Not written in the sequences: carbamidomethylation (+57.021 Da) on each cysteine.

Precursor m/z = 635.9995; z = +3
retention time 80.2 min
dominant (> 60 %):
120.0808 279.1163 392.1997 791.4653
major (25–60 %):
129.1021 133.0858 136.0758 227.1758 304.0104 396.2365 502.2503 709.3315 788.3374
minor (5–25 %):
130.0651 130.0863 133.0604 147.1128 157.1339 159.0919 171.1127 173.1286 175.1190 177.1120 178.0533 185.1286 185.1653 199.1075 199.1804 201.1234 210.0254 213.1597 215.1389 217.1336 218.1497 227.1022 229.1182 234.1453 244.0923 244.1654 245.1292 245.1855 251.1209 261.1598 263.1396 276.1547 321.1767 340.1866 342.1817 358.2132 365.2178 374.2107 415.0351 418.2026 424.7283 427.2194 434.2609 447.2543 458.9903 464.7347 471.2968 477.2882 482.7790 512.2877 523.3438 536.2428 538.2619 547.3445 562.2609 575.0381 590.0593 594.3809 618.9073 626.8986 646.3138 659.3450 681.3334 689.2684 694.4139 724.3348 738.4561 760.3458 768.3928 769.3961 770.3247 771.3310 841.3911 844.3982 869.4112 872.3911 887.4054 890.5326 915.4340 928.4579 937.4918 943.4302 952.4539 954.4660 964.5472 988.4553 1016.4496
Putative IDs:
#1 WPM(ox)GGSGVVEVPFLLSSK, probability 98%
Calculated mass: 1904.9706 Da | Precursor error: +3.2 ppm | Share of listed intensity explained: 31% | Bonds covered: 11 of 17
Peak identities: 791.47 (y7), 120.08 (immonium F), 788.34 (b8), 396.24 (y7 2+), 129.10 (y1-H2O), 1016.45 (b10), 147.11 (y1), 887.41 (b9), 358.21 (int PFL), 321.18 (y3), 130.09 (y1-NH3), 434.26 (y4), 547.34 (y5), 694.41 (y6), 689.27 (b7), 760.35 (a8), 471.30 (int PFLL), 159.09 (immonium W), 890.53 (y8), 770.32 (b8-H2O), 952.45 (b10-CH4SO), 234.15 (y2), 988.46 (a10)

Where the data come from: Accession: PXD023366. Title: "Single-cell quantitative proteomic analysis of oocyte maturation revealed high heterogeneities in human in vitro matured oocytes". The sample originates from Homo sapiens. Sample details: material: oocyte (single cell); time: germinal vesicle stage; treatment: none (immature). Digestion was done with trypsin. Fragment spectra were generated by HCD and measured on Q Exactive HF.